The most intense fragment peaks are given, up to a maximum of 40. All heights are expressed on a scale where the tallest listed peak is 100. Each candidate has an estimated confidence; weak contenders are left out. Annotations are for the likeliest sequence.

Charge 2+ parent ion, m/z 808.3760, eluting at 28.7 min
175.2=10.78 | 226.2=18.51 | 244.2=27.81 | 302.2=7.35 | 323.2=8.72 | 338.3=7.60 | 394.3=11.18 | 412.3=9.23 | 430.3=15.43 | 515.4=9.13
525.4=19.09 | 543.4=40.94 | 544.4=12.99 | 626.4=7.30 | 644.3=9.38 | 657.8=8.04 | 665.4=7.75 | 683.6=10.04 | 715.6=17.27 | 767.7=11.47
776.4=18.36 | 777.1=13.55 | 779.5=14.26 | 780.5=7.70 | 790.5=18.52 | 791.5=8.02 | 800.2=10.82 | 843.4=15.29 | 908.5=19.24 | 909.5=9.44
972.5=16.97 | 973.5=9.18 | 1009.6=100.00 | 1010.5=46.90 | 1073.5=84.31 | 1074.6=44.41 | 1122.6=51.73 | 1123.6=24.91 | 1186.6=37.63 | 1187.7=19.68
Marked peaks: 175.2: y1+ +R | 338.3: y2+ +Y | 843.4: y6+ | 972.5: y7+ +E | 1073.5: y8+ +T | 1186.6: y9+ +I | 715.6: y11++ +DK | 302.2: b3+ +ADD | 430.3: b4+ +K | 543.4: b5+ +I | 644.3: b6+ +T | 412.3: b4-H2O+ | 525.4: b5-H2O+ | 626.4: b6-H2O+ | 515.4: a5+ | 544.4: b5+ M+1 | 973.5: y7+ M+1 | 1074.6: y8+ M+1 | 1187.7: y9+ M+1
Match: ADDKITENMM[+15.9949]LYR (50%); else ADDKITENM[+15.9949]MLYR (45%)
Too few site-determining ions to place the modification firmly.
Precursor neutral mass: 1614.737 Da

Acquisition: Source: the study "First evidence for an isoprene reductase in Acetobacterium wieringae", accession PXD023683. Conditions of this sample: organism: enrichment culture (Acetobacterium wieringae and Comamonas sp.); material: cells; medium: H2/bicarbonate minimal medium; treatment: no isoprene; time: 10 days. Protein cleavage by trypsin. MS/MS on Orbitrap Fusion Lumos, fragmentation by HCD. Expect fragment mass errors of up to 0.5 m/z.